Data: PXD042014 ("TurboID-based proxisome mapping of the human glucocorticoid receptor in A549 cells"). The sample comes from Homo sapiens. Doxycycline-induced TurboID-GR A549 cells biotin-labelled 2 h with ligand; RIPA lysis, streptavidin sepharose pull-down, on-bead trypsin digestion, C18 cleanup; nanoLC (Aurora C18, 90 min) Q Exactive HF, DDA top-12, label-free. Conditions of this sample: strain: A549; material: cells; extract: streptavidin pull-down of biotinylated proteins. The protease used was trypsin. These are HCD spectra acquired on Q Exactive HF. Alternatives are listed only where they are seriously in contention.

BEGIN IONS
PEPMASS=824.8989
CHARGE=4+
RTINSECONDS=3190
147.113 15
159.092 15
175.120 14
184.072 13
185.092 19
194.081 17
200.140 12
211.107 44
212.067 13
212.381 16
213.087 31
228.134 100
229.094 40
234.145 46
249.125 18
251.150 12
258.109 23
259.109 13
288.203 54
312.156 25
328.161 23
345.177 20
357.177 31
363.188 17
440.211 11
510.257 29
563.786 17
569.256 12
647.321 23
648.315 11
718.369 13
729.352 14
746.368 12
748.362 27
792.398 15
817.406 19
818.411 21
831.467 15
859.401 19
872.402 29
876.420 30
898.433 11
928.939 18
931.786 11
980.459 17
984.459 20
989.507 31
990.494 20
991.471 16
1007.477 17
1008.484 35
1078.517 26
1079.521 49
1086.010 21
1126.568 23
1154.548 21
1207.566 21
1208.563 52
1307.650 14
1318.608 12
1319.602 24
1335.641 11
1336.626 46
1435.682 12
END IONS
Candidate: VQEFNSGLLHWQLGGGDTTEHIQTHFESK picked at isotope +1 (leaning); VQEFN[Deamidated]SGLLHWQLGGGDTTEHIQTHFESK (doubtful)
A deamidated peptide is hard to tell from a heavier isotope of the unmodified one.
Source protein: AT-rich interactive domain-containing protein 1B (ARID1B, Q8NFD5) | Taxon: Homo sapiens | Neutral mass: 3295.566 Da (M+1 peak)
Annotated peaks, assuming the first: 228.134 is b2; 234.145 is y2; 211.107 is b2-NH3; 989.507 is y8; 357.177 is b3; 876.420 is y7; 510.257 is y4; 872.402 is y16(2+); 748.362 is y6; 1126.568 is y9; 258.109 is int QE; 647.321 is y5; 1154.548 is y20(2+); 1086.010 is y19(2+); 345.177 is y3-H2O; 984.459 is y18-NH3(2+); 859.401 is y7-NH3; 928.939 is y17(2+); 363.188 is y3; 563.786 is y9(2+); 147.113 is y1; 159.092 is imm(W); 729.352 is y12(2+); 200.140 is a2; 251.150 is int LH